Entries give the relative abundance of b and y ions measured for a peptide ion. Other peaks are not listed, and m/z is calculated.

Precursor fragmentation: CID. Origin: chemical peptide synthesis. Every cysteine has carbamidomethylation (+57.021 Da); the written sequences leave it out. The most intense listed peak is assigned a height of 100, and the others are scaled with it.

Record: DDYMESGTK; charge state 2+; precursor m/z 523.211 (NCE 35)
231.0612 [32] <b2>
248.1605 [3] <y2>
261.1319 [3] <y5++>
305.1819 [12] <y3>
326.6522 [1] <y6++>
392.2140 [31] <y4>
394.1245 [47] <b3>
408.1838 [29] <y7++>
465.6973 [8] <y8++>
652.2971 [84] <y6>
654.2076 [18] <b5>
741.2396 [6] <b6>
798.2610 [2] <b7>
815.3604 [100] <y7>
899.3087 [11] <b8>

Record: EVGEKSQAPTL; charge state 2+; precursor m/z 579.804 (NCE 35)
229.1183 [5] <b2>
233.1496 [6] <y2>
330.2024 [100] <y3>
401.2395 [27] <y4>
415.1823 [12] <b4>
463.7325 [3] <b9++>
465.7482 [8] <y9++>
514.2563 [17] <b10++>
515.2824 [2] <y10++>
529.2980 [1] <y5>
543.2773 [3] <b5>
616.3301 [7] <y6>
630.3093 [1] <b6>
744.4250 [22] <y7>
758.3679 [14] <b7>
829.4050 [74] <b8>
873.4677 [2] <y8>
930.4891 [33] <y9>
1027.5055 [1] <b10>

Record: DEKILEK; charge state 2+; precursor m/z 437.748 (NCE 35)
147.1128 [10] <y1>
245.0768 [9] <b2>
276.1554 [15] <y2>
300.1736 [1] <b5++>
315.7129 [7] <y5++>
364.6949 [1] <b6++>
373.1718 [12] <b3>
380.2342 [100] <y6++>
389.2395 [18] <y3>
486.2558 [9] <b4>
502.3235 [24] <y4>
599.3399 [13] <b5>
630.4185 [38] <y5>
728.3825 [22] <b6>

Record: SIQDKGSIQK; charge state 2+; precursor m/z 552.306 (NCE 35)
201.1234 [17] <b2>
275.1714 [17] <y2>
329.1819 [17] <b3>
330.7056 [6] <y6++>
358.6823 [4] <b7++>
388.2554 [12] <y3>
415.2243 [6] <b8++>
444.2089 [52] <b4>
452.2484 [54] <y8++>
475.2875 [19] <y4>
479.2536 [17] <b9++>
508.7904 [29] <y9++>
532.3090 [100] <y5>
572.3038 [10] <b5>
629.3253 [21] <b6>
660.4039 [69] <y6>
716.3574 [12] <b7>
775.4308 [67] <y7>
829.4414 [31] <b8>
903.4894 [56] <y8>
957.5000 [40] <b9>

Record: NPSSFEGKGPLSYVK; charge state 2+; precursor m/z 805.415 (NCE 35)
246.1812 [2] <y2>
299.1350 [2] <b3>
386.1670 [4] <b4>
409.2445 [11] <y3>
446.2686 [4] <y8++>
452.7116 [5] <b9++>
474.7793 [5] <y9++>
496.2766 [23] <y4>
501.2380 [4] <b10++>
533.2354 [29] <b5>
539.3006 [9] <y10++>
557.7800 [5] <b11++>
601.2960 [4] <b12++>
609.3607 [7] <y5>
612.8348 [7] <y11++>
656.3508 [50] <y12++>
662.2780 [38] <b6>
682.8277 [11] <b13++>
699.8668 [50] <y13++>
706.4134 [18] <y6>
719.2995 [9] <b7>
732.3619 [20] <b14++>
748.3932 [98] <y14++>
763.4349 [100] <y7>
847.3945 [27] <b8>
891.5298 [14] <y8>
904.4159 [9] <b9>
948.5513 [79] <y9>
1001.4687 [2] <b10>
1077.5939 [34] <y10>
1114.5527 [12] <b11>
1201.5848 [9] <b12>
1224.6624 [23] <y11>
1311.6943 [32] <y12>
1364.6481 [12] <b13>
1398.7263 [9] <y13>
1463.7166 [23] <b14>

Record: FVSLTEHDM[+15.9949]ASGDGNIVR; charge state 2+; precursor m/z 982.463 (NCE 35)
334.1761 [2] <b3>
387.2714 [2] <y3>
447.2602 [3] <b4>
501.3144 [4] <y4>
548.3079 [1] <b5>
558.3358 [100] <y5>
644.2910 [10] <y12++>
673.3628 [7] <y6>
677.3505 [6] <b6>
708.8123 [4] <y13++>
730.3842 [30] <y7>
732.3090 [2] <b14++>
759.3361 [14] <y14++>
814.4094 [31] <b7>
815.8781 [18] <y15++>
817.4163 [35] <y8>
845.8725 [3] <b16++>
859.3941 [77] <y16++>
888.4534 [23] <y9>
895.4067 [1] <b17++>
908.9283 [3] <y17++>
929.4363 [53] <b8>
1035.4888 [37] <y10>
1076.4717 [10] <b9>
1147.5088 [19] <b10>
1150.5157 [50] <y11>
1234.5409 [9] <b11>
1287.5746 [52] <y12>
1291.5624 [2] <b12>
1406.5892 [65] <b13>
1416.6172 [20] <y13>
1463.6107 [2] <b14>
1517.6649 [19] <y14>
1577.6537 [2] <b15>
1690.7377 [5] <b16>
1717.7810 [4] <y16>
1789.8062 [9] <b17>

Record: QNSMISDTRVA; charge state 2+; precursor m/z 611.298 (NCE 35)
189.1234 [2] <y2>
243.1088 [4] <b2>
330.1408 [3] <b3>
345.2245 [5] <y3>
446.2722 [40] <y4>
461.1813 [7] <b4>
490.2475 [2] <y9++>
517.2402 [14] <b9++>
547.2690 [3] <y10++>
561.2991 [18] <y5>
566.7744 [41] <b10++>
574.2654 [12] <b5>
648.3311 [100] <y6>
661.2974 [1] <b6>
761.4152 [35] <y7>
776.3243 [10] <b7>
877.3720 [1] <b8>
892.4557 [9] <y8>
979.4877 [14] <y9>
1033.4731 [3] <b9>
1093.5306 [1] <y10>

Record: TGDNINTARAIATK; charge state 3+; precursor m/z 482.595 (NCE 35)
159.0764 [4] <b2>
274.1034 [4] <b3>
319.1976 [1] <y3>
330.2136 [1] <y6++>
365.7321 [3] <y7++>
388.1463 [2] <b4>
416.2560 [6] <y8++>
473.2774 [31] <y9++>
501.2303 [3] <b5>
529.8195 [23] <y10++>
586.8409 [48] <y11++>
644.3544 [100] <y12++>
650.3362 [1] <b13++>
672.8651 [32] <y13++>

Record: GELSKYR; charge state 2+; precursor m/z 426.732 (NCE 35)
175.1190 [4] <y1>
187.0713 [22] <b2>
277.1583 [2] <y4++>
300.1554 [6] <b3>
333.7003 [100] <y5++>
338.1823 [19] <y2>
387.1874 [22] <b4>
398.2216 [8] <y6++>
466.2773 [23] <y3>
515.2824 [1] <b5>
553.3093 [68] <y4>
666.3933 [33] <y5>
678.3457 [3] <b6>

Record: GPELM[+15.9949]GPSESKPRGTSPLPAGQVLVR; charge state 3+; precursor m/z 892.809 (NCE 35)
284.1241 [2] <b3>
397.2082 [2] <b4>
420.2585 [2] <y8++>
544.2436 [4] <b5>
601.2650 [1] <b6>
671.4199 [2] <y6>
691.8403 [1] <b13++>
725.9281 [2] <y14++>
742.4570 [2] <y7>
770.8749 [4] <b15++>
774.4545 [39] <y15++>
814.3909 [8] <b16++>
838.5020 [6] <y16++>
839.5098 [18] <y8>
862.9172 [3] <b17++>
882.0179 [23] <y17++>
914.3924 [3] <b9>
919.4593 [8] <b18++>
946.5392 [4] <y18++>
952.5938 [1] <y9>
967.9857 [1] <b19++>
990.0552 [2] <y19++>
1001.4244 [2] <b10>
1003.5042 [2] <b20++>
1038.5817 [41] <y20++>
1049.6466 [8] <y10>
1067.0924 [100] <y21++>
1096.0442 [1] <b22++>
1129.5194 [5] <b11>
1136.6786 [4] <y11>
1140.6101 [34] <y22++>
1197.1521 [11] <y23++>
1202.1205 [2] <b24++>
1226.5721 [1] <b12>
1237.7263 [2] <y12>
1261.6735 [4] <y24++>
1294.7478 [3] <y13>